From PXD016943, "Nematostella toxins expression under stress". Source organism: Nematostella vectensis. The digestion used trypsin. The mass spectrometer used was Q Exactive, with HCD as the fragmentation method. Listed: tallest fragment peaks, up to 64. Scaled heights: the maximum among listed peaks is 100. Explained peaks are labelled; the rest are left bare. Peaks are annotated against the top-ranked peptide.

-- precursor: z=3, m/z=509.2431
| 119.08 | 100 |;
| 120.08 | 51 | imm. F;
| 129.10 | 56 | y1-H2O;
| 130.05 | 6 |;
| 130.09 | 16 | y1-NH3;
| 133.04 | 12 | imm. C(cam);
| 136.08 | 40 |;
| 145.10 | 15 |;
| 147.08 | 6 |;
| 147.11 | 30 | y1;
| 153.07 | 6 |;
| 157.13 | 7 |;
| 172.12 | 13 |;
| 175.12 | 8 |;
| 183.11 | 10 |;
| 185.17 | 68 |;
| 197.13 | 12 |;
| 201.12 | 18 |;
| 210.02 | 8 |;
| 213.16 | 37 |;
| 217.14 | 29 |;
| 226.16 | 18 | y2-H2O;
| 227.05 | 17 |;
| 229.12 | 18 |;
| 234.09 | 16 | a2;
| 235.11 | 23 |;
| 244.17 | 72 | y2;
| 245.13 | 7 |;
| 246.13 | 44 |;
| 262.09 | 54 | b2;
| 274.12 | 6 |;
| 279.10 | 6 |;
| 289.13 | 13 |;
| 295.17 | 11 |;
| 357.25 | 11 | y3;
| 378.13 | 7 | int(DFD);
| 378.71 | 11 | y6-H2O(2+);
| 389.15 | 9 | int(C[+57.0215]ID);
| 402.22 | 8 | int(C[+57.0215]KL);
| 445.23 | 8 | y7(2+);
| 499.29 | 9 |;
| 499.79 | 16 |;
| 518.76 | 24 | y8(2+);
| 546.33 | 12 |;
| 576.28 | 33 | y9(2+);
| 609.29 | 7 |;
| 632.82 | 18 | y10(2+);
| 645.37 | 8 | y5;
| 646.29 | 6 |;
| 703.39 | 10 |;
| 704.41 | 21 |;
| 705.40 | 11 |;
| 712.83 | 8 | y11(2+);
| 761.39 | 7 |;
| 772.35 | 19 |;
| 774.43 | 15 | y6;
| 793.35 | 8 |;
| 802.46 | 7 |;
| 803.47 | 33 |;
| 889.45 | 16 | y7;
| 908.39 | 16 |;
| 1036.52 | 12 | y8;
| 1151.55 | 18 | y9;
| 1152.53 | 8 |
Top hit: TC[+57.0215]IDFDEC[+57.0215]KLPK
Reliability: very high
PTMs: carbamidomethylation on C2 and carbamidomethylation on C8
Molecular formula: C65H104N16O22S2
Theoretical neutral mass: 1524.6953 Da
Backbone bonds with an ion: 10 of 11
Protein: EGF-like domain-containing protein (NEMVEDRAFT_v1g80370, A7RGE4)
Position in protein: 454-465
Protein's organism: Nematostella vectensis
Neutral mass: 1524.707 Da